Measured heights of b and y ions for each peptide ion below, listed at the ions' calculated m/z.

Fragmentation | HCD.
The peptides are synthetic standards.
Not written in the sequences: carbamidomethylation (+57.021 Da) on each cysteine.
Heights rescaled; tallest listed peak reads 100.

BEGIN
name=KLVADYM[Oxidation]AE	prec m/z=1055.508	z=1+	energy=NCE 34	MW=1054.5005
148.060, 2% [y1]
219.098, 3% [y2]
242.186, 13% [b2]
341.255, 39% [b3]
366.133, 29% [y3]
412.292, 61% [b4]
527.319, 100% [b5]
529.196, 11% [y4]
690.382, 61% [b6]
715.260, 4% [y6]
814.329, 3% [y7]
837.417, 19% [b7]
908.455, 11% [b8]
END

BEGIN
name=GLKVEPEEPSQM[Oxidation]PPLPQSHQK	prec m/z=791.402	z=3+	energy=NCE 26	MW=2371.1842
147.113, 3% [y1]
275.171, 4% [y2]
299.208, 5% [b3]
362.690, 4% [y6 2+]
398.276, 19% [b4]
516.285, 100% [y9 2+]
527.319, 39% [b5]
589.803, 16% [y10 2+]
597.804, 4% [b11 2+]
671.321, 42% [b12 2+]
719.848, 3% [b13 2+]
724.374, 39% [y6]
745.875, 33% [y13 2+]
753.414, 3% [b7]
810.396, 4% [y14 2+]
824.916, 9% [b15 2+]
882.457, 34% [b8]
923.444, 68% [y16 2+]
934.510, 23% [y8]
987.965, 22% [y17 2+]
1031.563, 100% [y9]
1037.499, 28% [y18 2+]
1066.542, 4% [b10]
1101.547, 3% [y19 2+]
1113.547, 3% [b20 2+]
1178.599, 10% [y10]
1194.600, 13% [b11]
1341.635, 28% [b12]
END

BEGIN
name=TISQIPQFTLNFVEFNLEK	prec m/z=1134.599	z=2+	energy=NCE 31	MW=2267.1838
147.113, 4% [y1]
215.139, 100% [b2]
276.155, 5% [y2]
302.171, 11% [b3]
389.239, 5% [y3]
430.230, 73% [b4]
503.282, 14% [y4]
543.314, 37% [b5]
650.351, 19% [y5]
779.393, 28% [y6]
863.446, 22% [y14 2+]
878.462, 18% [y7]
915.493, 2% [b8]
919.988, 3% [y15 2+]
1025.530, 15% [y8]
1139.573, 21% [y9]
1252.657, 12% [y10]
1353.705, 17% [y11]
1500.773, 12% [y12]
1628.832, 2% [y13]
1725.885, 56% [y14]
END

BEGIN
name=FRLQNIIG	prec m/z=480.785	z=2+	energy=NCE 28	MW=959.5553
189.123, 25% [y2]
273.163, 1% [b4 2+]
304.177, 2% [b2]
330.185, 18% [b5 2+]
386.727, 19% [b6 2+]
443.269, 1% [b7 2+]
545.319, 9% [b4]
659.362, 69% [b5]
772.446, 100% [b6]
END

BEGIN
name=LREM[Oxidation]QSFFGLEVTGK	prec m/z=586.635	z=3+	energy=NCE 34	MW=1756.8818
147.113, 12% [y1]
204.134, 21% [y2]
267.150, 8% [y5 2+]
270.192, 7% [b2]
273.639, 5% [b4 2+]
305.182, 59% [y3]
337.668, 7% [b5 2+]
381.184, 18% [b6 2+]
399.235, 11% [b3]
404.250, 32% [y4]
425.737, 5% [y8 2+]
454.718, 3% [b7 2+]
528.253, 2% [b8 2+]
533.293, 30% [y5]
546.270, 21% [b4]
646.377, 19% [y6]
674.329, 18% [b5]
703.398, 100% [y7]
761.361, 38% [b6]
850.467, 60% [y8]
908.429, 34% [b7]
997.535, 12% [y9]
1055.498, 2% [b8]
1084.567, 3% [y10]
1112.519, 6% [b9]
END

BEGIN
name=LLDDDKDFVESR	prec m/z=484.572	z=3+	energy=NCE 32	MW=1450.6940
175.119, 9% [y1]
227.175, 18% [b2]
262.151, 51% [y2]
342.202, 2% [b3]
391.194, 39% [y3]
440.730, 22% [y7 2+]
490.262, 32% [y4]
498.243, 35% [y8 2+]
555.757, 31% [y9 2+]
613.270, 100% [y10 2+]
637.330, 53% [y5]
669.812, 53% [y11 2+]
752.357, 77% [y6]
815.378, 2% [b7]
880.452, 11% [y7]
962.447, 2% [b8]
995.479, 5% [y8]
1110.506, 3% [y9]
1225.533, 2% [y10]
END

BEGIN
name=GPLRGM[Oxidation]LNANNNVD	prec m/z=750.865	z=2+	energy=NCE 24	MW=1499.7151
155.081, 1% [b2]
233.113, 5% [y2]
347.156, 5% [y3]
424.267, 7% [b4]
461.199, 4% [y4]
520.769, 2% [b10 2+]
575.242, 4% [y5]
577.790, 14% [b11 2+]
617.286, 4% [y11 2+]
628.324, 7% [b6]
634.812, 67% [b12 2+]
646.279, 4% [y6]
684.346, 100% [b13 2+]
741.408, 13% [b7]
760.322, 4% [y7]
855.451, 13% [b8]
873.406, 2% [y8]
926.488, 12% [b9]
1040.531, 11% [b10]
1077.463, 1% [y10]
1154.573, 8% [b11]
1268.616, 4% [b12]
END

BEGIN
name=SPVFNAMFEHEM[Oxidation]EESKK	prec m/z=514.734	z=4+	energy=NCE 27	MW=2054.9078
147.113, 13% [y1]
181.624, 1% [y3 2+]
185.092, 12% [b2]
275.208, 2% [y2]
284.160, 8% [b3]
362.240, 4% [y3]
431.229, 7% [b4]
437.196, 6% [y10 3+]
480.876, 5% [y11 3+]
491.282, 2% [y4]
504.555, 2% [y12 3+]
517.235, 15% [y8 2+]
545.272, 20% [b5]
581.756, 16% [y9 2+]
591.592, 4% [y14 3+]
616.309, 37% [b6]
624.615, 4% [y15 3+]
655.290, 100% [y10 2+]
656.966, 2% [y16 3+]
718.802, 1% [b12 2+]
720.810, 30% [y11 2+]
747.349, 4% [b7]
756.329, 11% [y12 2+]
767.360, 3% [y6]
813.350, 14% [y13 2+]
886.885, 4% [y14 2+]
896.403, 2% [y7]
1033.462, 2% [y8]
END

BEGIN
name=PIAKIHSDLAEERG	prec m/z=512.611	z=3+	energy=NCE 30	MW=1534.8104
211.144, 19% [b2]
232.140, 5% [y2]
282.181, 6% [b3]
330.713, 9% [b6 2+]
361.183, 12% [y3]
374.229, 3% [b7 2+]
431.743, 19% [b8 2+]
488.285, 8% [b9 2+]
490.226, 10% [y4]
523.803, 5% [b10 2+]
561.263, 21% [y5]
563.778, 9% [y10 2+]
627.826, 15% [y11 2+]
663.344, 100% [y12 2+]
674.347, 17% [y6]
719.886, 49% [y13 2+]
789.374, 10% [y7]
876.406, 22% [y8]
1013.465, 13% [y9]
END

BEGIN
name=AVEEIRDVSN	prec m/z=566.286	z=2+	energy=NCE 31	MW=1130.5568
133.061, 55% [y1]
171.113, 58% [b2]
220.093, 39% [y2]
300.155, 9% [b3]
429.198, 8% [b4]
500.259, 2% [b9 2+]
590.289, 19% [y5]
698.383, 5% [b6]
703.373, 26% [y6]
813.410, 15% [b7]
832.416, 35% [y7]
912.479, 24% [b8]
961.458, 100% [y8]
999.511, 25% [b9]
1060.527, 1% [y9]
END

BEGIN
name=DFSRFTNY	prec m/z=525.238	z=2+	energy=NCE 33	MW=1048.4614
182.081, 87% [y1]
263.103, 14% [b2]
296.124, 13% [y2]
350.135, 2% [b3]
377.680, 2% [b6 2+]
397.172, 3% [y3]
506.236, 21% [b4]
653.304, 10% [b5]
700.341, 9% [y5]
754.352, 42% [b6]
787.373, 100% [y6]
868.395, 58% [b7]
END

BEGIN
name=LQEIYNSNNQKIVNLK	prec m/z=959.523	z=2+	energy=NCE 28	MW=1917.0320
147.113, 8% [y1]
242.150, 55% [b2]
260.197, 13% [y2]
371.193, 100% [b3]
374.240, 37% [y3]
473.308, 34% [y4]
484.277, 26% [b4]
586.392, 17% [y5]
636.357, 5% [y11 2+]
647.340, 8% [b5]
666.831, 1% [b11 2+]
714.487, 10% [y6]
717.889, 17% [y12 2+]
723.373, 2% [b12 2+]
761.383, 4% [b6]
774.431, 24% [y13 2+]
829.928, 9% [b14 2+]
838.952, 36% [y14 2+]
842.546, 4% [y7]
848.415, 3% [b7]
886.471, 8% [b15 2+]
902.981, 11% [y15 2+]
956.589, 8% [y8]
962.458, 5% [b8]
1070.632, 12% [y9]
1076.501, 2% [b9]
1157.664, 26% [y10]
1204.559, 6% [b10]
1271.707, 34% [y11]
1332.654, 3% [b11]
1434.770, 46% [y12]
1445.738, 12% [b12]
1544.807, 7% [b13]
1547.854, 8% [y13]
1658.850, 3% [b14]
1676.897, 9% [y14]
END

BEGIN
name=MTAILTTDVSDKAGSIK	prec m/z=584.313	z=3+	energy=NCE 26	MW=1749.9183
147.113, 4% [y1]
233.095, 22% [b2]
304.133, 11% [b3]
417.217, 8% [b4]
452.759, 3% [y9 2+]
510.272, 1% [y10 2+]
530.301, 1% [b5]
560.796, 10% [y11 2+]
603.382, 2% [y6]
611.320, 42% [y12 2+]
667.862, 81% [y13 2+]
718.409, 1% [y7]
724.404, 34% [y14 2+]
759.922, 100% [y15 2+]
805.441, 7% [y8]
810.446, 47% [y16 2+]
904.510, 4% [y9]
1019.537, 4% [y10]
1120.584, 6% [y11]
1221.632, 5% [y12]
1334.716, 2% [y13]
END